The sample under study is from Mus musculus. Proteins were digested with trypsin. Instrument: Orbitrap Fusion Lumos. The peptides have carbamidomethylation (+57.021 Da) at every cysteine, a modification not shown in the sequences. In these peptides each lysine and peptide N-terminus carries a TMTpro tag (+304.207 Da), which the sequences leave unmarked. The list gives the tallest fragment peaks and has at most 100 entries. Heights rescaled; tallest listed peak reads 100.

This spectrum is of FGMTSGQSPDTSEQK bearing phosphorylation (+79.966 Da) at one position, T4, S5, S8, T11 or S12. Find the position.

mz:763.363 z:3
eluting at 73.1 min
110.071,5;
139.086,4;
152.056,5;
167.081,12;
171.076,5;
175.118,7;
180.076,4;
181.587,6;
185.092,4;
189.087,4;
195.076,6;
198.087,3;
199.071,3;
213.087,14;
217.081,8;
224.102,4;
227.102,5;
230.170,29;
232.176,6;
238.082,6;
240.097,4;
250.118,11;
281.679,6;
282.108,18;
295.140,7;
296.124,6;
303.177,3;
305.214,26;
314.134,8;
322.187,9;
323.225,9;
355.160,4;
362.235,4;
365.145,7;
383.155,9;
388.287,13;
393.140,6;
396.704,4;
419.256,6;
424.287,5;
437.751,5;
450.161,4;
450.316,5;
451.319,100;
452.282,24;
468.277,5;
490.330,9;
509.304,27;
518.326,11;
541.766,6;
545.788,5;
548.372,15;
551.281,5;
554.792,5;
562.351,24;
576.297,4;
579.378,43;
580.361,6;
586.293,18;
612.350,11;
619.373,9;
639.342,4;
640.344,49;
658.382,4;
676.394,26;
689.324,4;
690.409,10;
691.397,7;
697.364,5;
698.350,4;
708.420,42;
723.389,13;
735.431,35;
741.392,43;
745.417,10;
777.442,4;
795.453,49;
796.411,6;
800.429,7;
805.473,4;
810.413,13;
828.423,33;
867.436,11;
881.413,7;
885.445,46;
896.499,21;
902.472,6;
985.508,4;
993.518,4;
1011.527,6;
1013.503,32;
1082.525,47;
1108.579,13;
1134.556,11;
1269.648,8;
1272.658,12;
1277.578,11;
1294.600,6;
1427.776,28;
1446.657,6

Modified at S8: FGMTSGQS[+79.9663]PDTSEQK. On the basis of b_5 at 828.423, b_6 at 885.445 and b_7 at 1013.503, the site that fits is S8, not S5. ion(s): y_5 at 896.499, y_6 at 1011.527 and y_7 at 1108.579 | fits: S8 | does not fit: T11. Take b_4 at 741.392, b_5 at 828.423 and b_6 at 885.445: this evidence fits S8 and not T4.

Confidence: confident
Explained peaks:
int(TS-H2O)	171.076
int(PD-CO)	185.092
int(TS)	189.087
int(DT-H2O)	199.071
int(PD)	213.087
int(DT)	217.081
y_2-NH3(2+)	281.679
int(PDT-H2O)	296.124
whole tag	305.214
int(PDT)	314.134
a_1	424.287
y_1	451.319
b_1	452.282
b_2	509.304
y_7-H2O(2+)	545.788
y_7(2+)	554.792
y_2-NH3	562.351
y_2	579.378
a_3	612.350
b_3	640.344
y_3-H2O	690.409
y_3-NH3	691.397
y_3	708.420
b_4	741.392
y_4-H2O	777.442
y_4	795.453
a_5	800.429
b_5-H2O	810.413
b_5	828.423
b_6-H2O	867.436
b_6	885.445
y_5	896.499
a_7	985.508
y_6-H2O	993.518
y_6	1011.527
b_7	1013.503
b_8-H3PO4	1082.525
y_7	1108.579
b_10-H3PO4	1294.600